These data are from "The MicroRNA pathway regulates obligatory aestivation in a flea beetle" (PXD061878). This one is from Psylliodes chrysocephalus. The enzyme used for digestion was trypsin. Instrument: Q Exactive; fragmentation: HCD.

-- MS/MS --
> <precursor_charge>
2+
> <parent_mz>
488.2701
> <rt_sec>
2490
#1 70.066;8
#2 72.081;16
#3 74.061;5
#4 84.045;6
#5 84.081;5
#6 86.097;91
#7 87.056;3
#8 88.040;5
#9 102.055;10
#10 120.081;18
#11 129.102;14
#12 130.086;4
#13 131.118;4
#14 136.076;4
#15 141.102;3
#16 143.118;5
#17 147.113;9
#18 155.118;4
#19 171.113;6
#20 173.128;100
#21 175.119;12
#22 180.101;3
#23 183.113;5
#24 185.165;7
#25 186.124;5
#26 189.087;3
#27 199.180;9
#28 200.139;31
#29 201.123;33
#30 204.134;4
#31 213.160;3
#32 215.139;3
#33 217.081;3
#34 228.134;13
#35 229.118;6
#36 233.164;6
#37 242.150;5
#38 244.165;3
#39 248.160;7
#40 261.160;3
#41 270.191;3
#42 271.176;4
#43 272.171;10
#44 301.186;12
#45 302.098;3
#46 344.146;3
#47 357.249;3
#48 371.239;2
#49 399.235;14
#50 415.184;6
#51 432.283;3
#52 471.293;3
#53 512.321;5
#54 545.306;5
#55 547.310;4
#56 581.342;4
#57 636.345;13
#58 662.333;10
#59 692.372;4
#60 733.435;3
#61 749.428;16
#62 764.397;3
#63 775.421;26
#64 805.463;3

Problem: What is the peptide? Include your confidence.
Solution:
1. SILDDALTK: very high

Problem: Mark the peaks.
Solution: 74.061 T immonium; 84.081 K-NH3 immonium; 86.097 L/I immonium; 88.040 D immonium; 129.102 y1-H2O; 130.086 y1-NH3; 147.113 y1; 173.128 a2; 183.113 b2-H2O; 201.123 b2; 215.139 int. LT; 229.118 int. LD; 248.160 y2; 302.098 int. DDA; 344.146 int. LDD; 415.184 int. LDDA; 432.283 y4; 547.310 y5; 662.333 y6; 775.421 y7

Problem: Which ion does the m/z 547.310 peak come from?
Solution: The ion at m/z 547.310 is y5, corresponding to the last 5 residues (DALTK), charge 1+.

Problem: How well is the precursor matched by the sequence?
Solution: Computed m/z 488.2715, giving -2.8 ppm error.

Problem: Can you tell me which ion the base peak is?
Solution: Ion a2 is the peak at m/z 173.128: the first 2 residues (SI), charge 1+, minus CO.

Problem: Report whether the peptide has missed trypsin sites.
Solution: Missed sites: 0.